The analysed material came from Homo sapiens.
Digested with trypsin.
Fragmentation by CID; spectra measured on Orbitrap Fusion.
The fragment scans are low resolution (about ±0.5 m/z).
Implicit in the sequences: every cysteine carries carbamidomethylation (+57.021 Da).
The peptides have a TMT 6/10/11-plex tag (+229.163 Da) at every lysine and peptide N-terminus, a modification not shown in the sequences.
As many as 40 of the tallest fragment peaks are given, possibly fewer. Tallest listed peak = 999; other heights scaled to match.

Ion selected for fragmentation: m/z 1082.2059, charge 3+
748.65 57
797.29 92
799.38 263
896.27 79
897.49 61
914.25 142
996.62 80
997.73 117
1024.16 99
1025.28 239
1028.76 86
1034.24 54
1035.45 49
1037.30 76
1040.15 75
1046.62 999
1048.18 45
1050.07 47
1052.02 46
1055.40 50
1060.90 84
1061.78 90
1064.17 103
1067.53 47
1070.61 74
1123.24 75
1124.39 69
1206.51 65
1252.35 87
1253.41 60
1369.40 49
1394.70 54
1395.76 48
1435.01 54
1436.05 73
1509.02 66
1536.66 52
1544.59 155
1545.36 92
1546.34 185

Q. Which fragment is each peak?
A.
1206.51: y7
1394.70: y9
996.62: y14^2
1061.78: y15^2
797.29: b4
896.27: b5
1024.16: b6
1123.24: b7
1252.35: b8
1048.18: b16^2
1253.41: b8 13C
1395.76: y9 13C

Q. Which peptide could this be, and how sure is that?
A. {"FMCEVQVEGYNYTGMGNSTNKK": 0.99}

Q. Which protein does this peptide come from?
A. ATP-dependent RNA helicase A (DHX9, Q08211), residues 34 to 55.